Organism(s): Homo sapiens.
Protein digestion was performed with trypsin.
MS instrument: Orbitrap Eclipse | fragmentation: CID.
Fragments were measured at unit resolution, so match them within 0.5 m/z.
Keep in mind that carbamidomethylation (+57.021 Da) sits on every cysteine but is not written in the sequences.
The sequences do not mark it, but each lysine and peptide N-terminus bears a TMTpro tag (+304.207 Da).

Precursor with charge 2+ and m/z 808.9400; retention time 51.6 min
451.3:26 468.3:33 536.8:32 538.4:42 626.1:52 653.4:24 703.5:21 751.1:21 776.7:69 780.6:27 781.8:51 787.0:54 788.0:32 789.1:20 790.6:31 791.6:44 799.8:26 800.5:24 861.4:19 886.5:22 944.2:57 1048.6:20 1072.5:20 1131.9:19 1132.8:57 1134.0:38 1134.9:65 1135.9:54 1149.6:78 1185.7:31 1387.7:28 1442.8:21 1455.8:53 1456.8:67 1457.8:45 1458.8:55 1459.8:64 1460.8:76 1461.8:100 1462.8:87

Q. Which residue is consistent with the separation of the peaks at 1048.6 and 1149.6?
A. Gap: 101.0 | Match: threonine (T) | Residue mass: 101.0

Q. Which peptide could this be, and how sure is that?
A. YTQNNFITGVR
Match confidence: 99%

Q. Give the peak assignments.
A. 1149.6 [y10+]; 468.3 [b1+]; 1185.7 [b7+]; 799.8 [p-H2O++]; 1442.8 [b10+]; 1048.6 [y9+]; 1072.5 [b6+]

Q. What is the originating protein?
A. Proton-coupled zinc antiporter SLC30A9, mitochondrial (SLC30A9, Q6PML9), residues 125 to 135.

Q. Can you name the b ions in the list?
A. b1, b6, b7 and b10.

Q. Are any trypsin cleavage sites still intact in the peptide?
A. None present.